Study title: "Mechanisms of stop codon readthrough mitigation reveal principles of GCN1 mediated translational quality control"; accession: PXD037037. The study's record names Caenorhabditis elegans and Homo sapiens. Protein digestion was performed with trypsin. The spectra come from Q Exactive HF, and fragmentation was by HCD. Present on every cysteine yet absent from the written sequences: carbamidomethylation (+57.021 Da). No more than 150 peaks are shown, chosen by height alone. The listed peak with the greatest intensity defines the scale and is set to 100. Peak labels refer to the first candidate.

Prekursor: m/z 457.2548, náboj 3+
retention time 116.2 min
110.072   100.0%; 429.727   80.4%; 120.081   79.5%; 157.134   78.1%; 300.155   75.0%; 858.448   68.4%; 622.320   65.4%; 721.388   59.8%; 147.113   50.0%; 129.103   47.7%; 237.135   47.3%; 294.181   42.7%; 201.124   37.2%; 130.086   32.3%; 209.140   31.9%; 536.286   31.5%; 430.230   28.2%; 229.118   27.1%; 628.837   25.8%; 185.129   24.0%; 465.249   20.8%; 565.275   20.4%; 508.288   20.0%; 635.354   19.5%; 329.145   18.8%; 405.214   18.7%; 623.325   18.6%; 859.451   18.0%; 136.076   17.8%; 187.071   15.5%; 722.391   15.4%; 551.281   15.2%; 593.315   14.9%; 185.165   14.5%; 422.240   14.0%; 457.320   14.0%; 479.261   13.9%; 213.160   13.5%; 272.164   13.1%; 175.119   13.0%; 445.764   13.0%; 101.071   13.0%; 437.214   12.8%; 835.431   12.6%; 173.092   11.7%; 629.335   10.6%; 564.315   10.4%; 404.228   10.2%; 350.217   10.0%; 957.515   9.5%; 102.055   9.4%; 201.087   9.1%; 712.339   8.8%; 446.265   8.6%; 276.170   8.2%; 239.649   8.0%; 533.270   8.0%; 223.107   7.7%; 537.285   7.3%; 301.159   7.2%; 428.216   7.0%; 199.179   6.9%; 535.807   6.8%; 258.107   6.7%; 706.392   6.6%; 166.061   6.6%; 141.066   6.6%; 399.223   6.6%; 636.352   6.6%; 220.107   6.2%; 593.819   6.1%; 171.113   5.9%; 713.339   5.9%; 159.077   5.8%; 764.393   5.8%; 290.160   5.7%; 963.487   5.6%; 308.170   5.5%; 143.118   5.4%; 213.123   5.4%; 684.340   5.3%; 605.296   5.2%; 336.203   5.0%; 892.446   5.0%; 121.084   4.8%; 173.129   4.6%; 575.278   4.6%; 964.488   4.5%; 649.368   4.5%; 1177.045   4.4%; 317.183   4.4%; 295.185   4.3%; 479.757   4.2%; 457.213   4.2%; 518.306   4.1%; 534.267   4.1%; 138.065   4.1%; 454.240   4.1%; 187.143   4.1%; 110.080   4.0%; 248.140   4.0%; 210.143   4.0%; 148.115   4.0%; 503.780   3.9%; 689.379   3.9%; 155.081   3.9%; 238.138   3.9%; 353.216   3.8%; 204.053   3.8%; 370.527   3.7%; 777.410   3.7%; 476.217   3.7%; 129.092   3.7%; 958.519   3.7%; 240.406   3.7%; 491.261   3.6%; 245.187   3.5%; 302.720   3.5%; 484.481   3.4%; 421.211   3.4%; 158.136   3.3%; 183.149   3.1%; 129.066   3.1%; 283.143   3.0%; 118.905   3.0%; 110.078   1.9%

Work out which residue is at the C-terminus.
K = lysine.

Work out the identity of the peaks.
147.113 [y1], 294.181 [y2], 422.240 [y3], 551.281 [y4], 622.320 [y5], 721.388 [y6], 858.448 [y7], 429.727 [y7++], 957.515 [y8], 479.261 [y8++], 535.807 [y9++], 593.315 [y10++], 628.837 [y11++], 185.129 [b2], 300.155 [b3], 649.368 [b6], 129.103 [y1-H2O], 130.086 [y1-NH3], 276.170 [y2-H2O], 404.228 [y3-H2O], 405.214 [y3-NH3], 533.270 [y4-H2O], 605.296 [y5-NH3], 421.211 [y7-NH3++], 157.134 [a2], 272.164 [a3], 143.118 [int(VA-CO)], 159.077 [int(AD-CO)], 171.113 [int(VA)], 173.092 [int(AE-CO)], 185.165 [int(LV-CO)], 187.071 [int(AD)], 201.087 [int(AE)], 201.124 [int(DL-CO)], 209.140 [int(VH-CO)], 213.160 [int(LV)], 229.118 [int(DL)], 237.135 [int(VH)], 258.107 [int(EQ)], 308.170 [int(HVA)], 329.145 [int(AEQ)], 336.203 [int(VHV)], 350.217 [int(LVH)], 399.223 [int(ADLV)], 428.216 [int(VAEQ)], 437.214 [int(HVAE)], 465.249 [int(DLVH)], 476.217 [int(AEQF)], 101.071 [immonium Q], 102.055 [immonium E], 110.072 [immonium H], 120.081 [immonium F], 121.084 [immonium F 13C], 148.115 [y1 13C], 158.136 [a2 13C], 210.143 [int(VH-CO) 13C], 238.138 [int(VH) 13C], 295.185 [y2 13C], 301.159 [b3 13C], 430.230 [y7++ 13C], 593.819 [y10++ 13C], 623.325 [y5 13C], 629.335 [y11++ 13C], 722.391 [y6 13C], 859.451 [y7 13C], 958.519 [y8 13C]

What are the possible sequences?
IADLVHVAEQFK, confident

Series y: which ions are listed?
y1, y2, y3, y4, y5, y6, y7, y8, y9, y10 and y11.